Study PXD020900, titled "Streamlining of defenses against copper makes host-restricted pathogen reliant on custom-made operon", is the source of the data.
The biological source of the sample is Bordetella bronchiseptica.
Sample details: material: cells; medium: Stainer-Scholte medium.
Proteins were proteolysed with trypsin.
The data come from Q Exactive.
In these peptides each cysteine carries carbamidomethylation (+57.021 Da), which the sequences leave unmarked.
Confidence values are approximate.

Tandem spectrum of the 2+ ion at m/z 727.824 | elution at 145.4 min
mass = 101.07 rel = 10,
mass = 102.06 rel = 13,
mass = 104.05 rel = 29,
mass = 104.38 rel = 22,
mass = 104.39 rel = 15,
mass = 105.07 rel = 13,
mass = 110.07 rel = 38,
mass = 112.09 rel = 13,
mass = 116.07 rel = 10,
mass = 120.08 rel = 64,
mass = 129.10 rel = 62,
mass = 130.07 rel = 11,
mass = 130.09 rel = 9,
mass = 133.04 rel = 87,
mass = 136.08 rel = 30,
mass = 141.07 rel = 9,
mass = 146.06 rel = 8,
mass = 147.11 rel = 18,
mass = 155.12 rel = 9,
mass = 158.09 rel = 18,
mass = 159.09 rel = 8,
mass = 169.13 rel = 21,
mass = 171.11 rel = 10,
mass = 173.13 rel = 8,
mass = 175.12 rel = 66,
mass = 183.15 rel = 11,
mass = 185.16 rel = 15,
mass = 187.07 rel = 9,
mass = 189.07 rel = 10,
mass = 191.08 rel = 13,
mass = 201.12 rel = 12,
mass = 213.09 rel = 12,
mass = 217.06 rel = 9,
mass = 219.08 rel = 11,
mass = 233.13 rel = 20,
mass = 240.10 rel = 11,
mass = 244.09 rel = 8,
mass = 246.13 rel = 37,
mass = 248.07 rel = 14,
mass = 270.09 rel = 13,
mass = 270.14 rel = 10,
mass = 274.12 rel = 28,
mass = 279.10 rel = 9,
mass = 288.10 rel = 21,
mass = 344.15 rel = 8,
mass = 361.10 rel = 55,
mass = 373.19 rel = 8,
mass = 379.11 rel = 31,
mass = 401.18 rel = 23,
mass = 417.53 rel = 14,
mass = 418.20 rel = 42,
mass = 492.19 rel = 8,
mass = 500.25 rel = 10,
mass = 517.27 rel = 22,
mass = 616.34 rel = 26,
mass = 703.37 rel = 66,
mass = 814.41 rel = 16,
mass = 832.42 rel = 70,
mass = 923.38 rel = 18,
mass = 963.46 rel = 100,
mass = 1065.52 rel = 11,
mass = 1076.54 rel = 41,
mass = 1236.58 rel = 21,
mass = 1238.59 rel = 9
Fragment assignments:
175.12: y1
418.20: y4
517.27: y5
616.34: y6
703.37: y7
832.42: y8
963.46: y9
1076.54: y10
1236.58: y11
219.08: b2
379.11: b3
492.19: b4
158.09: y1-17
401.18: y4-17
500.25: y5-17
814.41: y8-18
361.10: b3-18
191.08: a2
187.07: GE internal
244.09: GGE internal
246.13: CL-28 internal
248.07: SC internal
274.12: CL internal
102.06: E immonium
104.05: M immonium
112.09: R-17 immonium
133.04: C(cam) immonium
Rank 1: MSCLMESVVGGER - 99%
Modified residues: only the fixed ones | Formula: C57H99N17O21S3 | Theoretical neutral mass: 1453.6364 Da | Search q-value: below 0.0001